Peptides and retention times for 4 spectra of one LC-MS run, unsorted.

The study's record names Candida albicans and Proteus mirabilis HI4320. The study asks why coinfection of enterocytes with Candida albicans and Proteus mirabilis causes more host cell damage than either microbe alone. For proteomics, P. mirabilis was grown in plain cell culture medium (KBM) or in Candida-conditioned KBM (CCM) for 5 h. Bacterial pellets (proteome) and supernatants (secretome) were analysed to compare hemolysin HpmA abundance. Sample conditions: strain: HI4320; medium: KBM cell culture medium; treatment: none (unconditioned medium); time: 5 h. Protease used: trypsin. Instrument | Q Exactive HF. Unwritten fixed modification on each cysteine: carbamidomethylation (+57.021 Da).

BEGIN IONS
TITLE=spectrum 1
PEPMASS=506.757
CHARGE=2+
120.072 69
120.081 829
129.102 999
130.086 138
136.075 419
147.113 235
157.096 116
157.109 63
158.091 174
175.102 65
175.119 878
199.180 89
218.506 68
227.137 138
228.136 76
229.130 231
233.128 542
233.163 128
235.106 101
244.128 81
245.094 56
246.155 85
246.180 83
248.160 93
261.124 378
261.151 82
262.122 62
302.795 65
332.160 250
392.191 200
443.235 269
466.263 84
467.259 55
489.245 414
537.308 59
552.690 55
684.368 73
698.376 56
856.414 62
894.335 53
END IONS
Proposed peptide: GVGDFAGYVK
Assignment confidence: firm
Lower-ranked matches: nothing close
Interpreted peaks:
120.081  Imm-F
129.102  a2
130.086  y1-NH3
136.075  Imm-Y
147.113  y1
157.096  b2
246.180  y2
466.263  y4
684.368  y6
856.414  y8
RT: 60.8 min

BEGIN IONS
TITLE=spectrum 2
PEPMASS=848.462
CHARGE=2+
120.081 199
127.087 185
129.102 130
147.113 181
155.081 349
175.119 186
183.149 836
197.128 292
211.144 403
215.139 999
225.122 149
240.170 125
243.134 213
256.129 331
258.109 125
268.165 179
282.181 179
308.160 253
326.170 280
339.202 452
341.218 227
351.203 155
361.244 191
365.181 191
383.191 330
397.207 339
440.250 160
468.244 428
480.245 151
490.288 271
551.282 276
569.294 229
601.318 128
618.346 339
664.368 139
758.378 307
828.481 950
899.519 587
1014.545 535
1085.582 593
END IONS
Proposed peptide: EITGPLADAPIQETIK
Assignment confidence: firm
Lower-ranked matches: nothing close
Interpreted peaks:
127.087  int(GP-CO)
129.102  y1-H2O
147.113  y1
155.081  int(GP)
183.149  int(PL-CO)
211.144  int(PL)
215.139  a2
225.122  b2-H2O
243.134  b2
256.129  int(TGP)
258.109  int(QE)
268.165  int(GPL)
282.181  int(PLA)
326.170  b3-H2O
339.202  int(PIQ)
361.244  y3
383.191  b4-H2O
397.207  int(PLAD)
468.244  int(PIQE)
480.245  b5-H2O
490.288  y4
569.294  int(PIQET)
601.318  y5-NH3
618.346  y5
664.368  b7-H2O
828.481  y7
899.519  y8
1014.545  y9
1085.582  y10
RT: 109.7 min

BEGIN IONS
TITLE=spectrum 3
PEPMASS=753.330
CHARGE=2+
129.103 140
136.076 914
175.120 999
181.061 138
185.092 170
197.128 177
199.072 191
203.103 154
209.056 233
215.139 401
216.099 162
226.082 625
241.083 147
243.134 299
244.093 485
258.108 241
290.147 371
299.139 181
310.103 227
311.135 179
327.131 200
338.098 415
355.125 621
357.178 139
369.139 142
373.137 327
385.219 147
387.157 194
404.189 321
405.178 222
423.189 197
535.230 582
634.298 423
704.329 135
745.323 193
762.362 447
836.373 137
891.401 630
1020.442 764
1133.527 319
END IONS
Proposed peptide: ENELEEQVMNDR
Assignment confidence: firm
Lower-ranked matches: nothing close
Interpreted peaks:
175.120  y1
215.139  int(EL-CO)
216.099  a2
226.082  b2-H2O
243.134  int(EL)
244.093  b2
258.108  int(EQ)
290.147  y2
355.125  b3-H2O
357.178  int(NEL)
373.137  b3
404.189  y3
535.230  y4
634.298  y5
762.362  y6
891.401  y7
1020.442  y8
1133.527  y9
RT: 58.8 min

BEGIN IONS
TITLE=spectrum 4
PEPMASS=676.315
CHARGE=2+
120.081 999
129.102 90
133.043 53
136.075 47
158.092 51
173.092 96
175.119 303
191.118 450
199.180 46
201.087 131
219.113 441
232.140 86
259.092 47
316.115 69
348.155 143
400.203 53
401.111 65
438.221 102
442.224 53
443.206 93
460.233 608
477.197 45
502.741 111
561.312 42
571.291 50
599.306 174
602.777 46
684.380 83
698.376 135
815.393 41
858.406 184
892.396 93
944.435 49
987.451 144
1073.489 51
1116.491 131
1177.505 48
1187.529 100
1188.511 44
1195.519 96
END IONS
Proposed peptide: FAEECVRPMGR
Assignment confidence: firm
Lower-ranked matches: nothing close
Interpreted peaks:
120.081  Imm-F
133.043  Imm-C(cam)
158.092  y1-NH3
173.092  int(AE-CO)
175.119  y1
191.118  a2
201.087  int(AE)
219.113  b2
232.140  y2
259.092  int(EE)
348.155  b3
438.221  y7++
442.224  y4-H2O
443.206  y4-NH3
460.233  y4
477.197  b4
502.741  y8++
599.306  y5-NH3
602.777  y10++
698.376  y6-NH3
858.406  y7-NH3
892.396  b7
987.451  y8-NH3
1116.491  y9-NH3
1177.505  b10
1187.529  y10-NH3
RT: 27.1 min